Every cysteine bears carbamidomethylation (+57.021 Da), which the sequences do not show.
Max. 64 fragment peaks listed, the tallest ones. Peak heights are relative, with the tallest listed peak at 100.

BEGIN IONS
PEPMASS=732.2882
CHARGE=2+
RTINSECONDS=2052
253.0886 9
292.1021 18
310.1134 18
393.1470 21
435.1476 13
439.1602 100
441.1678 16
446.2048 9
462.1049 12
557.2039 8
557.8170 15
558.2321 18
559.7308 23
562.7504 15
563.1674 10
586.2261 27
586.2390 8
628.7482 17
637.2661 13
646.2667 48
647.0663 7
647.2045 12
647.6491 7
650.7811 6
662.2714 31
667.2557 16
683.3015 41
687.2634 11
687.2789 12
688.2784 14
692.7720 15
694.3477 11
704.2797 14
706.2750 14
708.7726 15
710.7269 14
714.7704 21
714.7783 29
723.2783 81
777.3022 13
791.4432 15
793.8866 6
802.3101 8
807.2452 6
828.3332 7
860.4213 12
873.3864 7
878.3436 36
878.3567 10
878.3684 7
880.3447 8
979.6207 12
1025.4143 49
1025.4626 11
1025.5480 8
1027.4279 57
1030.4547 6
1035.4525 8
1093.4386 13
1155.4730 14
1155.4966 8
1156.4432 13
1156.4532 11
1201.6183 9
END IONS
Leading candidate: GDHEFTDY(+79.97)MIR, probability 0.99
Molecular formula: C60H87N16O23PS | Explained intensity: 45% | Organism: Homo sapiens | Observed mass: 1462.562 Da
Ions assigned: b3-H2O (292.1021), b3 (310.1134), b4 (439.1602), a5 (558.2321), b5 (586.2261), y9-H2O 2+ (637.2661), y9 2+ (646.2667), y4 (662.2714), precursor-H3PO4 2+ (683.3015), b6 (687.2789), precursor-H2O 2+ (723.2783), y5 (777.3022), b7 (802.3101), y6 (878.3436), y7 (1025.4143)

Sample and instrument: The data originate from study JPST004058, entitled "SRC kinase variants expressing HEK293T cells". The material is from Homo sapiens. Protease for the digest: trypsin.